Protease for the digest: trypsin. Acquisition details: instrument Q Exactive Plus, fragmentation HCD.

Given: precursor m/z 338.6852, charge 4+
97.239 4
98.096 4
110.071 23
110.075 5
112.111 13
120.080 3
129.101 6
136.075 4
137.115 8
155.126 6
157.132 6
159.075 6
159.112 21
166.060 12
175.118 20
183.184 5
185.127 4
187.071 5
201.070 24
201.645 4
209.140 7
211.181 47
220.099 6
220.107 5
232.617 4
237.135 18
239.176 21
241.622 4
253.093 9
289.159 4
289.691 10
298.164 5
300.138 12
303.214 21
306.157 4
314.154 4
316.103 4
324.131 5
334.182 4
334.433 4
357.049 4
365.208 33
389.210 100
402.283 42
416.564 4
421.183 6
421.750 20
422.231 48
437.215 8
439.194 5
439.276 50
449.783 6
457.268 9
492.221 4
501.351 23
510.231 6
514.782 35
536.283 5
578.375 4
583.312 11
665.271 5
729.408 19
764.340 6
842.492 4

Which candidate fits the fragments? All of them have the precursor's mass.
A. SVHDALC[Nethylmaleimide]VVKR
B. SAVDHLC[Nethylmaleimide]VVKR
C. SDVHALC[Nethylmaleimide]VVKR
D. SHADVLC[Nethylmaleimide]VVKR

Final answer: A, SVHDALC[Nethylmaleimide]VVKR.

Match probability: 99%
Peak identities: 110.071 = immonium H | 157.132 = AL-CO internal | 159.075 = DA-CO internal | 159.112 = a2 | 175.118 = y1 | 185.127 = AL internal | 187.071 = DA internal | 201.645 = y3^2 | 209.140 = VH-CO internal | 220.099 = b4^2 | 237.135 = VH internal | 253.093 = HD internal | 303.214 = y2 | 306.157 = b3-H2O | 324.131 = HDA internal | 334.182 = prec-H2O^4 | 334.433 = prec-H2O^4 M+1 | 365.208 = y5^2 | 389.210 = y9^3 | 402.283 = y3 | 421.183 = b4-H2O | 421.750 = y6^2 | 422.231 = y10^3 | 437.215 = HDAL internal | 439.194 = b4 | 457.268 = y7^2 | 492.221 = b5-H2O | 501.351 = y4 | 510.231 = b5 | 514.782 = y8^2 | 583.312 = y9^2 | 729.408 = y5 | 842.492 = y6